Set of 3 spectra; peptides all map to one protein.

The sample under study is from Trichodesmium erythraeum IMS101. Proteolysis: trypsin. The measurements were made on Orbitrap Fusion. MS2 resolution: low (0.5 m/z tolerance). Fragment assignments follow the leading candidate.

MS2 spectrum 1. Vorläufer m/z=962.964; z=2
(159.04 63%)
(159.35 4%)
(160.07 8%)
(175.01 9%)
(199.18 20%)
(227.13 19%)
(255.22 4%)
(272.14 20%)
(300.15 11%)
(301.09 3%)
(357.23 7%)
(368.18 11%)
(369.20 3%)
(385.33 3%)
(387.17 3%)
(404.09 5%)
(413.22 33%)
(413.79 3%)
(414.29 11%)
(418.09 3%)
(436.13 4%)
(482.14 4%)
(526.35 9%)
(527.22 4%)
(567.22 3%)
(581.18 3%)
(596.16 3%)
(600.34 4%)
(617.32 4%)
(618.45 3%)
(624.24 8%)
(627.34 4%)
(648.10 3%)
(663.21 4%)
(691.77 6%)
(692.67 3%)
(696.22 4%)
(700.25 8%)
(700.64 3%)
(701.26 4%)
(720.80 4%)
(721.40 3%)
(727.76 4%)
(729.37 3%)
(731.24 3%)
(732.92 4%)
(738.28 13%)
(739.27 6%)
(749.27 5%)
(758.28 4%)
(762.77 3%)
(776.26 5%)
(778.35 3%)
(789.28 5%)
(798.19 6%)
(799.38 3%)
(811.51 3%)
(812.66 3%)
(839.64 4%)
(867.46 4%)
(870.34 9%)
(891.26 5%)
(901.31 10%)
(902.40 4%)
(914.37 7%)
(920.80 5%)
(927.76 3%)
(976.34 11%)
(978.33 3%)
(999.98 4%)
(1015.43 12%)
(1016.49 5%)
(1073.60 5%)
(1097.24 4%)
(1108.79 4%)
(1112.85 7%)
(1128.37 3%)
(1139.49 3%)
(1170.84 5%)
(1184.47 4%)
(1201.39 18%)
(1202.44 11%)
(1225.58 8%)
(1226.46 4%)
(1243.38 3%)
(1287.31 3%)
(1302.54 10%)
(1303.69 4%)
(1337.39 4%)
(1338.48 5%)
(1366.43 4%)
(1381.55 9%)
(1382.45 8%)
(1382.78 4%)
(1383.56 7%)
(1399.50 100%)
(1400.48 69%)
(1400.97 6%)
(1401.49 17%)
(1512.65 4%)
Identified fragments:
175.01: y1 +R
404.09: y3 +ND
567.22: y4 +Y
624.24: y5 +G
738.28: y6 +N
901.31: y7 +Y
1015.43: y8 +N
1201.39: y10 +GE
1302.54: y11 +T
1399.50: y12 +P
700.25: y12++
1512.65: y13 +I
227.13: b2 +LI
413.22: b3 +W
526.35: b4 +I
272.14: y2-H2O
387.17: y3-NH3
1184.47: y10-NH3
1381.55: y12-H2O
199.18: a2
159.04: imm W
527.22: b4 isotope
739.27: y6 isotope
902.40: y7 isotope
1016.49: y8 isotope
1202.44: y10 isotope
1303.69: y11 isotope
1400.48: y12 isotope
Top hit: LIWIPTGENYNGYNDR (confident, 99%)

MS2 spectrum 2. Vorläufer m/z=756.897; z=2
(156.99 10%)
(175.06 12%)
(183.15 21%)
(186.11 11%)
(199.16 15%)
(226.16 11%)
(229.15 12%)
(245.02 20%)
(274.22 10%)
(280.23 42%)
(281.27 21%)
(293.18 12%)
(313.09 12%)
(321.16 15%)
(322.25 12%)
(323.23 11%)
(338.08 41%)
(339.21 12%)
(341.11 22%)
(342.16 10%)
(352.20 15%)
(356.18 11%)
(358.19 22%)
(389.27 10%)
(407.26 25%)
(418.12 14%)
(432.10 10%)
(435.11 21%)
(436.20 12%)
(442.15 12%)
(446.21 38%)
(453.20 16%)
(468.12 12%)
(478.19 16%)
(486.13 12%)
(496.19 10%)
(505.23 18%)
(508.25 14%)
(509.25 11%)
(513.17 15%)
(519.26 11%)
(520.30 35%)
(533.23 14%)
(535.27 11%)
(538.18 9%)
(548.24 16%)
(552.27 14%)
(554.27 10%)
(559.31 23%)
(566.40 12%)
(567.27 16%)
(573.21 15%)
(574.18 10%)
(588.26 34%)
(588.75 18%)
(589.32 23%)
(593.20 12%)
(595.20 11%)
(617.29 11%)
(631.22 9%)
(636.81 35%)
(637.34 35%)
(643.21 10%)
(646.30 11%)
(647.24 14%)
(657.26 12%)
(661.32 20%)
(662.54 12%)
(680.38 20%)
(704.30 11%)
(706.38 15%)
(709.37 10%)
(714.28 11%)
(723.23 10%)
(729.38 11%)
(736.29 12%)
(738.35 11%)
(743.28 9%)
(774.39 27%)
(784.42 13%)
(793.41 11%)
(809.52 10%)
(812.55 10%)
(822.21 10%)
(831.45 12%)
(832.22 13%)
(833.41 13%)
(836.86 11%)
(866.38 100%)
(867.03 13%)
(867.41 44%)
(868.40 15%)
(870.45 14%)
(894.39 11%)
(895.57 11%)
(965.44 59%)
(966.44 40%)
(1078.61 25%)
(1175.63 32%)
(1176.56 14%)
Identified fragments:
175.06: y1 +R
389.27: y3 +TL
446.21: y4 +G
559.31: y5 +I
706.38: y6 +F
866.38: y7 +C[Carbamidomethyl]
965.44: y8 +V
1078.61: y9 +L
1175.63: y10 +P
588.26: y10++
636.81: y11++ +P
338.08: b3 +[Gln->pyro-Glu]-QEP
435.11: b4 +P
548.24: b5 +L
647.24: b6 +V
418.12: b4-NH3
520.30: a5
966.44: y8 isotope
1176.56: y10 isotope
Top hit: [Gln->pyro-Glu]-QEPPLVC[Carbamidomethyl]FIGTLR (confident, 99%)

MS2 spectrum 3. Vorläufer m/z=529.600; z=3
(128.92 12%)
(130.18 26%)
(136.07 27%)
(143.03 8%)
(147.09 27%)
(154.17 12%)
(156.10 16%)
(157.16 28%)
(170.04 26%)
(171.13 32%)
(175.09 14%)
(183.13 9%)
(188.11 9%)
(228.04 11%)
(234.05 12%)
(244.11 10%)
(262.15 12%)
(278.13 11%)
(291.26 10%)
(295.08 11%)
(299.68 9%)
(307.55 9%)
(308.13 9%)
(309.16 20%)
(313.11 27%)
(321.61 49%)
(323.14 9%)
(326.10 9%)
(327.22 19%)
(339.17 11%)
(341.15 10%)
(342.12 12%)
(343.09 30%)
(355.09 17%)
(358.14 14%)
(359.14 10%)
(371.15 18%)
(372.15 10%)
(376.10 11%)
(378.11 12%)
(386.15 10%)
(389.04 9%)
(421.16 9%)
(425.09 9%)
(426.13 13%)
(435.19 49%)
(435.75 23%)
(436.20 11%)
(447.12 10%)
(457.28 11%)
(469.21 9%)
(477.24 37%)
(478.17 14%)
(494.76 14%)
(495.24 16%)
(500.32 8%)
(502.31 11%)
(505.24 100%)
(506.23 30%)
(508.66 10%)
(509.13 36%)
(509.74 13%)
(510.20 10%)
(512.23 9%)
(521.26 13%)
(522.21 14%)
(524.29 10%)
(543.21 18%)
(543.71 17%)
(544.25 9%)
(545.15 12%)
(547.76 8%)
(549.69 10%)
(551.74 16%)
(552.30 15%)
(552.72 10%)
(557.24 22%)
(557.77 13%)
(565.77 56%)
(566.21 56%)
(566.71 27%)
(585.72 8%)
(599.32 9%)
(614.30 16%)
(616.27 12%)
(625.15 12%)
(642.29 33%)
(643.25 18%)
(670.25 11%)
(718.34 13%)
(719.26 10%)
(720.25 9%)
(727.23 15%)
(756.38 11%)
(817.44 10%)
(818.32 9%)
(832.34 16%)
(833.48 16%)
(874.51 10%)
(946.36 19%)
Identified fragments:
147.09: y1 +K
457.28: y3 +YF
718.34: y5 +FN
832.34: y6 +N
358.14: b4
505.24: b5 +F
642.29: b6 +H
321.61: b6++
435.19: b8++ +LN
509.13: b9++ +F
565.77: b10++ +N
136.07: imm Y
506.23: b5 isotope
643.25: b6 isotope
Top hit: RGSGFHLNFNYFK (confident, 99%)

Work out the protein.
Uncharacterized protein (Tery_3104, Q10ZT7).

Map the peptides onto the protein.
QEPPLVCFIGTLR (15-27), RGSGFHLNFNYFK (121-133), LIWIPTGENYNGYNDR (174-189).

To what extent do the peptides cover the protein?
They account for 42 of the protein's 298 residues (14%).